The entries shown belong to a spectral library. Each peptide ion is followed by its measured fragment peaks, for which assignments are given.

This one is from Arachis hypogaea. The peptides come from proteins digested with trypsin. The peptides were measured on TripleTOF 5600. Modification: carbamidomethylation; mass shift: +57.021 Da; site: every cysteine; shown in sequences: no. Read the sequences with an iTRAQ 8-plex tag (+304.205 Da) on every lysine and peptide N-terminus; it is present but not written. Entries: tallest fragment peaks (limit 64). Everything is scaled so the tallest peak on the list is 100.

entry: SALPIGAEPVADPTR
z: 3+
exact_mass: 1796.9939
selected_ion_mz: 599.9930
masses: [106.065,110.071,136.073,138.037,140.056,141.098,143.099,145.098,153.107,158.090,159.106,161.107,163.096,163.109,169.098,169.132,175.119,201.180,203.178,219.185,240.134,268.166,287.166,304.159,305.218,311.189,323.217,330.180,356.197,362.228,362.245,373.217,392.248,431.251,433.201,435.270,445.263,448.280,451.312,463.266,463.294,475.272,475.322,476.272,548.373,559.271,573.319,576.357,588.399,616.351,644.362,658.348,661.322,687.411,715.390,755.401,755.423,774.371,814.468,877.408,883.498,982.467,1081.533,1152.595]
heights: [7,13,6,30,6,8,9,10,6,6,8,6,6,6,9,8,22,21,6,7,7,10,12,18,6,6,8,5,7,25,7,40,6,6,15,6,12,9,10,14,11,7,10,100,9,7,7,28,6,8,23,7,15,7,15,11,11,11,6,9,7,17,11,7]
ann: [null,null,null,null,null,null,null,null,null,"y1-NH3",null,null,null,null,null,null,"y1",null,null,null,null,"PIG internal",null,null,null,null,null,null,"y3-NH3",null,null,"y3","b1",null,null,"a2","b2-H2O",null,null,null,"b2",null,null,null,"a3","y5",null,"b3",null,null,null,"y6",null,null,null,"y7",null,null,null,null,null,null,null,null]
Probability correct: 99%

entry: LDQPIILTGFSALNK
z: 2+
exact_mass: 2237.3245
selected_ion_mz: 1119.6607
masses: [143.100,147.109,201.177,201.189,203.185,219.191,257.091,259.096,297.120,305.205,314.142,376.150,388.131,418.297,451.315,451.338,498.257,503.151,503.168,532.325,533.320,533.343,536.195,552.364,562.258,566.342,604.377,638.234,661.350,661.369,661.396,666.217,666.245,668.234,779.306,826.440,826.464,826.486,827.508,851.341,871.513,871.540,927.489,927.526,929.488,984.595,1040.603,1074.578,1074.626,1097.690,1110.677,1141.648,1163.493,1164.465,1198.724,1203.624,1254.747,1259.649,1259.697,1367.813,1387.701,1458.741,1459.727,2238.416]
heights: [11,9,10,12,13,24,10,100,13,20,9,10,21,35,47,16,20,46,48,9,53,19,9,10,9,13,12,14,10,28,11,21,26,10,29,44,64,15,9,9,10,9,25,21,9,26,14,22,20,14,9,13,21,21,9,10,16,24,9,14,10,9,9,35]
ann: [null,null,null,null,null,null,null,null,null,null,null,null,null,"b1","y1",null,null,null,null,null,"b2",null,null,null,null,null,null,null,null,"b3",null,null,null,null,null,null,null,null,null,null,"b5",null,null,null,null,"b6","y7",null,null,"b7","prec-H2O++","y8",null,null,"b8",null,"y9",null,null,"y10",null,null,null,null]
Probability correct: 99%

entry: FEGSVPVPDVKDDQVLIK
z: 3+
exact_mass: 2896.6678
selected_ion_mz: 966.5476
masses: [139.089,141.098,143.104,143.116,145.105,147.109,149.116,159.102,161.112,163.106,201.184,203.184,205.190,213.087,219.191,221.198,223.203,305.211,424.277,450.319,451.314,452.270,452.292,526.264,553.329,564.401,581.302,581.326,581.343,638.345,667.349,677.488,697.382,707.354,707.382,725.353,725.379,796.438,806.432,824.424,824.452,824.482,833.509,859.468,904.581,920.537,939.557,975.532,1019.601,1020.544,1020.578,1020.607,1037.593,1102.567,1134.666,1232.627,1297.239,1298.685,1340.744,1376.775,1764.024,1879.082,2221.207,2334.252]
heights: [15,20,20,9,32,15,9,10,10,11,100,30,28,12,55,19,10,22,13,8,62,37,29,9,14,27,18,15,18,14,10,23,16,32,16,42,50,21,27,56,43,11,12,9,9,9,10,9,13,28,20,13,9,10,15,12,17,13,8,9,10,11,12,11]
ann: [null,null,null,null,null,null,null,null,null,null,null,null,null,null,null,null,null,"whole tag","a1",null,"y1","b1",null,null,"a2","y2",null,"b2",null,"b3",null,"y3","a4","b4-H2O",null,null,"b4","a5","b5-H2O",null,"b5",null,"y9++",null,"y5",null,"y11++",null,"y6",null,"b7","y6 M+1","y13++","b15-NH3++","y7","b9",null,null,null,null,"b11","b12","b15","b16"]
Probability correct: 99%

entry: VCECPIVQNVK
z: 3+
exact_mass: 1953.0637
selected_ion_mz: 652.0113
masses: [110.072,133.042,136.077,141.094,143.096,145.106,147.107,161.113,162.096,163.100,175.120,183.150,201.181,203.188,205.191,219.193,255.089,281.118,288.206,289.203,304.219,305.204,305.220,323.223,359.099,376.287,404.277,418.297,420.246,451.313,451.333,473.289,505.338,517.363,533.340,548.363,548.392,550.381,564.305,590.338,619.350,619.411,645.399,664.422,665.354,693.330,693.369,748.369,748.433,762.381,775.439,792.470,825.371,847.480,853.362,853.405,854.380,904.511,904.525,905.477,922.535,1063.479,1063.513,1952.113]
heights: [22,22,16,20,20,21,15,14,18,22,22,35,62,22,17,43,17,14,49,10,13,29,14,16,10,15,100,9,13,75,17,10,12,11,14,37,9,20,14,11,13,16,16,22,12,18,22,13,23,18,13,9,22,9,27,19,21,18,20,14,13,10,15,11]
ann: [null,"imm C(cam)",null,null,null,null,null,null,null,null,null,null,null,null,null,null,null,null,null,null,null,"whole tag",null,null,null,null,"b1",null,null,"y1",null,null,null,null,null,null,null,"y2","b2",null,null,null,null,"y3","a3",null,null,null,null,null,null,null,null,null,null,null,null,null,null,null,null,null,"b6",null]
Probability correct: 99%